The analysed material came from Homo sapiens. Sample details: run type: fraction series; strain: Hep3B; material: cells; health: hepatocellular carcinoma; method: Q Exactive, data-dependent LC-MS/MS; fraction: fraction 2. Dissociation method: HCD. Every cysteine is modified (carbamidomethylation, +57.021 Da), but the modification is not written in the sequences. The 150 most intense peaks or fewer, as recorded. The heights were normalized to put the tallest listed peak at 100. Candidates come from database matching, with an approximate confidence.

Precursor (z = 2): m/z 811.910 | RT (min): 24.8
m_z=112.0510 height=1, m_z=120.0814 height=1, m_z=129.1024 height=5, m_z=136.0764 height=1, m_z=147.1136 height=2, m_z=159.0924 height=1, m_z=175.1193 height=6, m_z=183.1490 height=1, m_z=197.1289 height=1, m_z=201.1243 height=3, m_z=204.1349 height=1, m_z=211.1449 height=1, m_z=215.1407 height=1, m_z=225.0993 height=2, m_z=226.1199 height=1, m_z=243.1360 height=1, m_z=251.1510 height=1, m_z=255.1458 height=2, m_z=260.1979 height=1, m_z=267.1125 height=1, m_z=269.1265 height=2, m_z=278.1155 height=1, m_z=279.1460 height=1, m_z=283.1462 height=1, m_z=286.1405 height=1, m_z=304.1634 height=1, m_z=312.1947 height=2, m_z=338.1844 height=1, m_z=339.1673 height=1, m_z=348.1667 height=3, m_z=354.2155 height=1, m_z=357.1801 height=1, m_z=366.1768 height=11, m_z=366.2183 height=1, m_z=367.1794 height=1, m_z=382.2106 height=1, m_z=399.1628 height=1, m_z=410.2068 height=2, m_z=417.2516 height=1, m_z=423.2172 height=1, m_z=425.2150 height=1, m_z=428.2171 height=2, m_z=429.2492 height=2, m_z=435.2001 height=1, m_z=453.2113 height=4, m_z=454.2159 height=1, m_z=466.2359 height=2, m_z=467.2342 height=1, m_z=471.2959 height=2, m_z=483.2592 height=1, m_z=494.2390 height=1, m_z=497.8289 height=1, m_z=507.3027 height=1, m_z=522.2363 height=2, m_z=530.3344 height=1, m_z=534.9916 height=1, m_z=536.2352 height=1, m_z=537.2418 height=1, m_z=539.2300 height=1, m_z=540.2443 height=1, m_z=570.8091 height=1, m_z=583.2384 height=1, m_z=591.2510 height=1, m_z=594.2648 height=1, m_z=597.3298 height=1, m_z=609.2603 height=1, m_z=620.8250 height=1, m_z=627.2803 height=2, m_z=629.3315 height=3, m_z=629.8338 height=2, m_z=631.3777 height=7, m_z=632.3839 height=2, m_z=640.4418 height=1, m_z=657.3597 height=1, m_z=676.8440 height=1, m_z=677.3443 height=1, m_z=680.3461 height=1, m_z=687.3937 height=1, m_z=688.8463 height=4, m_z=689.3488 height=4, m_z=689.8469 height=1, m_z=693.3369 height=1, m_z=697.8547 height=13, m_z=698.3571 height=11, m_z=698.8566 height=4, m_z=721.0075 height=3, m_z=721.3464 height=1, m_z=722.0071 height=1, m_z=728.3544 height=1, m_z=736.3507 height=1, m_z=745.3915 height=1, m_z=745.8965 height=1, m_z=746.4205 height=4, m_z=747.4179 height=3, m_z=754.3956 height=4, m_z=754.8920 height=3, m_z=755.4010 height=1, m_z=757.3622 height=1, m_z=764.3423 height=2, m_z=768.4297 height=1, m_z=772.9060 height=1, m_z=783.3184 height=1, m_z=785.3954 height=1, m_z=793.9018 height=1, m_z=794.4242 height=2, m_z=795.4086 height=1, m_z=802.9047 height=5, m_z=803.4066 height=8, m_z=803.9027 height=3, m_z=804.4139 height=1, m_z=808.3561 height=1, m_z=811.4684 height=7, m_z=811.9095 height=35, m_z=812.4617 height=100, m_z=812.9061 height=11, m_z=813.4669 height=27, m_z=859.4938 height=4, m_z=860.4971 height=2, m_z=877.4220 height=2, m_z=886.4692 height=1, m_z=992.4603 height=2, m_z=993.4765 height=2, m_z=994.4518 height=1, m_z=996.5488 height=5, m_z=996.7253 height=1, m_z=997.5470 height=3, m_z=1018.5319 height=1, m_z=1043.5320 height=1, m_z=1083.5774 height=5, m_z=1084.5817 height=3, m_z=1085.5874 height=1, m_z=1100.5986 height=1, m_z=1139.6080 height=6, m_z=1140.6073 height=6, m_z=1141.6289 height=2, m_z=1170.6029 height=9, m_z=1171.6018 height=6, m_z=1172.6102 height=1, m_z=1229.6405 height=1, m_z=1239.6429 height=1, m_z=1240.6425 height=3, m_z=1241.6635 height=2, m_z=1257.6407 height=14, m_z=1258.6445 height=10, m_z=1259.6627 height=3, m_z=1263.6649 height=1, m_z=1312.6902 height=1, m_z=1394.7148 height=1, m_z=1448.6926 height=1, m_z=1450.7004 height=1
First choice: DLHSSSHIDTLLER (prob. 0.99)
Modifications: none
Formula: C68H111N21O25
Calculated monoisotopic mass: 1621.8060 Da
Precursor neutral mass: 1621.805 Da
Matched peaks:
y1 175.1193
internal TL-H2O 197.1289
a2 201.1243
internal TL 215.1407
internal HS 225.0993
internal LE 243.1360
internal LH 251.1510
y2 304.1634
a3 338.1844
b3-H2O 348.1667
b3 366.1768
b3 isotope 367.1794
internal HSSS 399.1628
y3 417.2516
a4 425.2150
b4-H2O 435.2001
b4 453.2113
b4 isotope 454.2159
b5-H2O 522.2363
y4 530.3344
b5 540.2443
b6-H2O 609.2603
y11-NH3²⁺ 620.8250
b6 627.2803
y11²⁺ 629.3315
y11²⁺ isotope 629.8338
y5 631.3777
y5 isotope 632.3839
y12-H2O²⁺ 688.8463
y12-H2O²⁺ isotope 689.3488
y12-H2O²⁺ 2nd isotope 689.8469
y12²⁺ 697.8547
y12²⁺ isotope 698.3571
y12²⁺ 2nd isotope 698.8566
y13-H2O²⁺ 745.3915
y13-H2O²⁺ isotope 745.8965
y6 746.4205
y6 isotope 747.4179
y13²⁺ 754.3956
y13²⁺ isotope 754.8920
b7 764.3423
precursor-H2O²⁺ 802.9047
precursor-NH3²⁺ 803.4066
precursor-NH3²⁺ isotope 803.9027
precursor²⁺ 811.9095
y7 859.4938
y7 isotope 860.4971
b8 877.4220
b9 992.4603
y8 996.5488
y8 isotope 997.5470
y9 1083.5774
y9 isotope 1084.5817
y9 2nd isotope 1085.5874
y10 1170.6029
y10 isotope 1171.6018
y10 2nd isotope 1172.6102
y11-H2O 1239.6429
y11-NH3 1240.6425
y11 1257.6407
y11 isotope 1258.6445
y12 1394.7148
b13 1448.6926